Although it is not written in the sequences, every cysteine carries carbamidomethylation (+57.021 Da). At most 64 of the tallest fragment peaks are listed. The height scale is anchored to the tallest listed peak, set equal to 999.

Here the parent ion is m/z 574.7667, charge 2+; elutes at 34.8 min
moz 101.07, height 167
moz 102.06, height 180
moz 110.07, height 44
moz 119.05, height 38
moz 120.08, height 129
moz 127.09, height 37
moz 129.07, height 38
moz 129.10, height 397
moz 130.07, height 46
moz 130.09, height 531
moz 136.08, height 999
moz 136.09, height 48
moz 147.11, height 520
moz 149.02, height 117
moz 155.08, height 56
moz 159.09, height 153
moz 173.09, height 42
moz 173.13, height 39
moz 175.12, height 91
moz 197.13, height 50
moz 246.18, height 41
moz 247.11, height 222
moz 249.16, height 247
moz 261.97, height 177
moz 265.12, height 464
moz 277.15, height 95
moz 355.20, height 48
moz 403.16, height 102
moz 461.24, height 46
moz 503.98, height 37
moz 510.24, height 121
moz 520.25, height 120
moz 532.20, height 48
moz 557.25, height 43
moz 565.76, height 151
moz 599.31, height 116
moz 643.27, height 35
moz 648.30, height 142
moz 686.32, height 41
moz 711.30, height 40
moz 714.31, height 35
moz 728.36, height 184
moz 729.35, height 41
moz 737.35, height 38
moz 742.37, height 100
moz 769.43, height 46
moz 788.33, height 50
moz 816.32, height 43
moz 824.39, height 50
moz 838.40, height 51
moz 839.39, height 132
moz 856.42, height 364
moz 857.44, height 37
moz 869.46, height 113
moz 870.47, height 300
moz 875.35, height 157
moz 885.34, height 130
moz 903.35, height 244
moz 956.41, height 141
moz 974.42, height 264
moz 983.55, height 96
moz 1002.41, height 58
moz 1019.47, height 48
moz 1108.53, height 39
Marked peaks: {"y1": 147.11, "y2": 246.18, "y6": 728.36, "y7": 856.42, "y8": 1019.47, "y8++": 510.24, "b6": 816.32, "b7": 903.35, "b8": 1002.41, "y1-H2O": 129.10, "y1-NH3": 130.09, "y7-H2O": 838.40, "y7-NH3": 839.39, "b3-H2O": 403.16, "b7-H2O": 885.34, "a1": 102.06, "a2": 265.12, "a6": 788.33, "a8": 974.42, "p-H2O++": 565.76, "Q immonium": 101.07, "Y immonium": 136.08}
Putative peptide: EYQELMSVK plus a sodium ion in place of a proton (+21.982 Da), site not determined (prob. 0.90)
Measured neutral mass: 1147.519 Da

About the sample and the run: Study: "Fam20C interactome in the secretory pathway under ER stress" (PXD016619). Source organism: Homo sapiens. The sample: strain: HepG2; material: cells; genotype: FLAG-tagged Fam20C overexpression; extract: anti-FLAG immunoprecipitation, in-gel digest. Enzymatic digestion was performed using trypsin. Acquired on Q Exactive with HCD.